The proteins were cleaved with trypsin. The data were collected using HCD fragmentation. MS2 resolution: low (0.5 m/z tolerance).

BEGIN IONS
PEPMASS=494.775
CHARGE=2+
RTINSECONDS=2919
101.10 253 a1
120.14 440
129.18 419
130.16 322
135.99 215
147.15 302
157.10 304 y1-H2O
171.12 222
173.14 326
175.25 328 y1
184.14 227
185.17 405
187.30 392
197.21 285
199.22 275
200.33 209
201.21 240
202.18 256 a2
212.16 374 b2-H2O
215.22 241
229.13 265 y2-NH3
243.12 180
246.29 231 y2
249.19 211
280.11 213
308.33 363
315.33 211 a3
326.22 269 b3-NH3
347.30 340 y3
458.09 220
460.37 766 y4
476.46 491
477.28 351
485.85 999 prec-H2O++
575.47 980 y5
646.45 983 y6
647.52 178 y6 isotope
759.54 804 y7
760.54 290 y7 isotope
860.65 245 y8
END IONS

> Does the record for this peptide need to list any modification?
No, none to report.

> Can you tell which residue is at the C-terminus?
The residue is arginine (R).

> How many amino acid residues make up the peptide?
It has 9 residues.

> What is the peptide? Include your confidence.
QTLADLTAR
Estimated confidence: confident, 99%

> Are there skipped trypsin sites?
The peptide contains none.

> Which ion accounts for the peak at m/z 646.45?
mz=646.45; ion=y6; description=the last 6 residues (ADLTAR), charge 1+

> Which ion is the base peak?
The m/z 485.85 peak is prec-H2O++, meaning the whole peptide after loss of water.